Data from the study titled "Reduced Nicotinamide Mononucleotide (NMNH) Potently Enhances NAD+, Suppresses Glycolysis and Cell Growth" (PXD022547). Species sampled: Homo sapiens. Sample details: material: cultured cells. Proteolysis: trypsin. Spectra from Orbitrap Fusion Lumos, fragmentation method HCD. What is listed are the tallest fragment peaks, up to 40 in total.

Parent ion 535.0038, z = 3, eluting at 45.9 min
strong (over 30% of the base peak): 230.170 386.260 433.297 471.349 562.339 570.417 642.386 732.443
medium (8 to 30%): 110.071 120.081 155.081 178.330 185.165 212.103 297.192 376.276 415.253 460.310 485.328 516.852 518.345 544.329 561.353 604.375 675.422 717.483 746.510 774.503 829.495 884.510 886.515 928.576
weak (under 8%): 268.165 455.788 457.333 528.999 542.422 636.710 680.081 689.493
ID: IK[TMT6plex]VFGPGIEGK[TMT6plex]
ID confidence: 0.99
Molecular formula: C70[13C]8H129N15[15N]2O18
Calculated mass: 1601.9911 Da
Precursor mass error: -0.9 ppm
Share of listed intensity explained: 72%
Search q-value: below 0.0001
Protein's organism: Homo sapiens
Interpreted peaks: y3 at 562.339, y2 at 433.297, tag ion at 230.170, y5 at 732.443, b2 at 471.349, b3 at 570.417, b5 at 774.503, y4 at 675.422, imm(F) at 120.081, b4 at 717.483, y7 at 886.515, y6^2 at 415.253, int GP at 155.081, y6 at 829.495, y1 at 376.276, int GPG at 212.103, y3-H2O at 544.329, b7 at 928.576, a5 at 746.510, a3 at 542.422, a4 at 689.493, b7-H2O^2 at 455.788, int PGI at 268.165, parent-H2O^3 at 528.999, int K[TMT6plex]V at 457.333